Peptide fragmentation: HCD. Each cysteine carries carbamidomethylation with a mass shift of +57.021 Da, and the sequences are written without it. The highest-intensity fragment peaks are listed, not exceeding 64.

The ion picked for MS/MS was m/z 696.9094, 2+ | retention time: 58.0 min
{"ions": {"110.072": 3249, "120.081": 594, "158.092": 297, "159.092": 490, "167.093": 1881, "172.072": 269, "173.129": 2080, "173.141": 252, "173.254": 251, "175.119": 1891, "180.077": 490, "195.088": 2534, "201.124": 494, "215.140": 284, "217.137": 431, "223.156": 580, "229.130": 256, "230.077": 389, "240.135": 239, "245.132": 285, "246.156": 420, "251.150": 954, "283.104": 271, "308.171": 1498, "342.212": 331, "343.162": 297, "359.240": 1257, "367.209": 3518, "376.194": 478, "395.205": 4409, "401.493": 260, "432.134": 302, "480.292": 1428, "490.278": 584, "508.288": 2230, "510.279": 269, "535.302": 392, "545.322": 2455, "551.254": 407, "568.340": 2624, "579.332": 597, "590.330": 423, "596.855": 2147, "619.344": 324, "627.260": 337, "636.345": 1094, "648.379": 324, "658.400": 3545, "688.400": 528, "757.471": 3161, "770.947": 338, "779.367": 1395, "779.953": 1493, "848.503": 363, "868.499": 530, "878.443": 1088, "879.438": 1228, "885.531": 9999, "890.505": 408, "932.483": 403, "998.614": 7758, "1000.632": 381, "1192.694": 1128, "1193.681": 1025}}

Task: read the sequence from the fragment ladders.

Neutral mass 1391.804 Da (precursor m/z 696.9094, 2+).

From a start of water plus a proton (19.018), the y ions read from the C-terminal end:
y1 175.119: +156.101 = R
y2 246.156: +71.037 = A
y3 359.240: +113.084 = L/I
y4 545.322: +186.082 = W
y5 658.400: +113.078 = L/I
y6 757.471: +99.071 = V
y7 885.531: +128.060 = Q
y8 998.614: +113.083 = L/I
y10 1192.694: +194.080 = a gap that may be G + H (this step gives no order)
Between the last y ion and the whole peptide (MH+): 200.12 = a gap that may be L/I + S, or T + V (this step gives no order)

b series | from N-terminus | start H+ (1.007):
b2 201.124: +200.117 = a gap that may be L/I + S, or T + V (this step gives no order)
b4 395.205: +194.081 = a gap that may be G + H (this step gives no order)
b5 508.288: +113.083 = L/I
b6 636.345: +128.057 = Q
b8 848.503: +212.158 = a gap that may be L/I + V (this step gives no order)

So far the sequence reads [200.117 Da][194.081 Da]LQVLWLAR, with masses in place of the unread parts. L stands for leucine or isoleucine, which have the same mass.

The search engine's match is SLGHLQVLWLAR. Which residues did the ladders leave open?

SL weighs 200.116, for the gap of 200.117.
GH weighs 194.080, for the gap of 194.081.
The whole peptide comes to 1391.804 Da, against 1391.804 measured.

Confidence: 99%
Peak annotations:
ion	m/z
imm(H)	110.072
y1-NH3	158.092
imm(W)	159.092
internal-GH-CO	167.093
a2	173.129
y1	175.119
internal-GH	195.088
b2	201.124
internal-HL-CO	223.156
y2-NH3	229.130
b3-H2O	240.135
y2	246.156
internal-HL	251.150
internal-LGH	308.171
y3-NH3	342.212
y3	359.240
a4	367.209
b4	395.205
a5	480.292
b5-H2O	490.278
b5	508.288
y4	545.322
y9++	568.340
y10++	596.855
b6	636.345
y5	658.400
precursor-NH3++	688.400
y6	757.471
b8	848.503
y7-NH3	868.499
y7	885.531
y8	998.614
y10	1192.694